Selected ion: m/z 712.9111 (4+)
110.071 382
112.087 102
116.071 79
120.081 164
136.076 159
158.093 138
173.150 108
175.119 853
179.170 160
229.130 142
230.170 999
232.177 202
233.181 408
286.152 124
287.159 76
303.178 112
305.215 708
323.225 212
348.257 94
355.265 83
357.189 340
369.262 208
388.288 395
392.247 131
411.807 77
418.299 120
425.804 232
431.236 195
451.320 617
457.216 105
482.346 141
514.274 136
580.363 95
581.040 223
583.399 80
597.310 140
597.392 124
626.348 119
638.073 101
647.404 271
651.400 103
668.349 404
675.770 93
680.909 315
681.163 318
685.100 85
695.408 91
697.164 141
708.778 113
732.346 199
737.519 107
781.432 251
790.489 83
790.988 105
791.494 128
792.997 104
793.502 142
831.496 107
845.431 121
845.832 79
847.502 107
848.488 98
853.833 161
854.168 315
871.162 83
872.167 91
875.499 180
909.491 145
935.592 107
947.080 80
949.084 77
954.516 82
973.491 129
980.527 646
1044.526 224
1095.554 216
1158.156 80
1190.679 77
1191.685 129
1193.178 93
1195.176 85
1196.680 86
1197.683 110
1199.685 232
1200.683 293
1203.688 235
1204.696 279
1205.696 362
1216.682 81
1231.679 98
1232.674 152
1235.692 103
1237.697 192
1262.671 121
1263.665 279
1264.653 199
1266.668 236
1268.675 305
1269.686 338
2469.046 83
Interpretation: [+304.2071]-K[+304.2071]LLTEK[+304.2071]DAQIAM[+15.9949]M[+15.9949]QQR (0.99)
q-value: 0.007
From protein: Nuclear mitotic apparatus protein 1 (NUMA1, Q14980)
Position in protein: 242-257
Order not shown by the fragments: T4-E5, K6-D7, A8-Q9
Explained peaks:
112.087 immonium R-NH3
158.093 y1-NH3
175.119 y1
286.152 y2-NH3
303.178 y2
305.215 tag ion
369.262 b1 2+
425.804 b2 2+
431.236 y3
482.346 b3 2+
514.274 y4-CH4SO
581.040 b7 3+
597.392 b5 2+
647.404 b9 3+
685.100 b10 3+
708.778 b11 3+
732.346 y6-CH4SO
737.519 b1
845.431 y7-CH4SO
973.491 y8-CH4SO
1044.526 y9-CH4SO

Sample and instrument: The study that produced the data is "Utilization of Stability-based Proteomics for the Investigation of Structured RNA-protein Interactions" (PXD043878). Organism: Homo sapiens. Experimental condition: strain: LNCaP; material: nuclear lysate. Digestion protease: trypsin. Instrument and fragmentation method: Orbitrap Exploris 480, HCD.